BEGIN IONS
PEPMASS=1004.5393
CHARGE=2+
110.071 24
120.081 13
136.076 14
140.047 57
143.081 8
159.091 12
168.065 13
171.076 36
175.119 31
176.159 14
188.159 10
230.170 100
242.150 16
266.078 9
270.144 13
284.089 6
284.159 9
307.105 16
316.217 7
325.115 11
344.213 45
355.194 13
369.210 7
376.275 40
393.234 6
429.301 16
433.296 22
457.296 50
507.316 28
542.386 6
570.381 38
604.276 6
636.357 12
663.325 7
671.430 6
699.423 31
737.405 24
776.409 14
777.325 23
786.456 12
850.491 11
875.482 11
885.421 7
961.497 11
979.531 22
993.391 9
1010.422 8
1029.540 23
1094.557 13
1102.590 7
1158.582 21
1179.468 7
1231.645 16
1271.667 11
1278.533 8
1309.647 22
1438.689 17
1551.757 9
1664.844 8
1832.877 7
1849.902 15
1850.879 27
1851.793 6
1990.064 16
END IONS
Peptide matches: {"[TMT6plex]-NLIESQDEITEMK[TMT6plex]": "99%"}
Modifications: a TMT 6/10/11-plex tag on the N-terminus and a TMT 6/10/11-plex tag on K13
Elemental formula: C80[13C]8H148N18[15N]2O30S
Share of listed intensity explained: 49%
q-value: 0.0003
From protein: Cilia- and flagella-associated protein 58 central coiled coil domain-containing protein (NEMVEDRAFT_v1g229135, A7S0S3)
Observed mass: 2007.064 Da
Stretches of unproven order: none
Fragment assignments:
230.170: cleaved tag
457.296: b2
344.213: b1
376.275: y1
570.381: b3
699.423: b4
507.316: y2
737.405: y4
1029.540: b7
979.531: y6
1309.647: y9
1158.582: b8
1438.689: y10
429.301: a2
1094.557: y7
786.456: b5
636.357: y3
1271.667: b9
850.491: y5
316.217: a1
542.386: a3
671.430: a4

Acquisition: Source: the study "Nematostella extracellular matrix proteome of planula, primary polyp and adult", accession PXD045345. The specimen is from Nematostella vectensis. Sample details: material: decellularized mesoglea (extracellular matrix). Proteins were subjected to digestion with trypsin. The instrument in this experiment was Q Exactive.